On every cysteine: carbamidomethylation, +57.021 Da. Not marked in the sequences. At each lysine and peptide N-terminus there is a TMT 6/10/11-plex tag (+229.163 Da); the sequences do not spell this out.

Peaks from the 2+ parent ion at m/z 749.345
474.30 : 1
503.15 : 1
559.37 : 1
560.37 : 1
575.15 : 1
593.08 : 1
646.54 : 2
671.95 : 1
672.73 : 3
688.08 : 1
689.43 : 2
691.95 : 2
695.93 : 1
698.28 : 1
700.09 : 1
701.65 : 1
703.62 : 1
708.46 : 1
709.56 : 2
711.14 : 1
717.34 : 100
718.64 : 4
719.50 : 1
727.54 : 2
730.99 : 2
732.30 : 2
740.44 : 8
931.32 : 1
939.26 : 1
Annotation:
740.44: prec-H2O^2
Plausible peptides:
- CLM(ox)CENAQAR (90%)
Modified residues: oxidation on M3
Monoisotopic mass: 1496.6737 Da
Taxon: Paratrimastix pyriformis
Observed mass: 1496.675 Da
Order taken from the database: C1-R10

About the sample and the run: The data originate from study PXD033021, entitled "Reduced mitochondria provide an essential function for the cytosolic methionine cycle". The sample material stems from Paratrimastix pyriformis. Sample details: material: cells; tmt channels: differential centrifugation subcellular fractions (LOPIT). Digestion protease: trypsin. MS/MS on Orbitrap Fusion, fragmentation by CID. The fragment scans are low resolution (about ±0.5 m/z).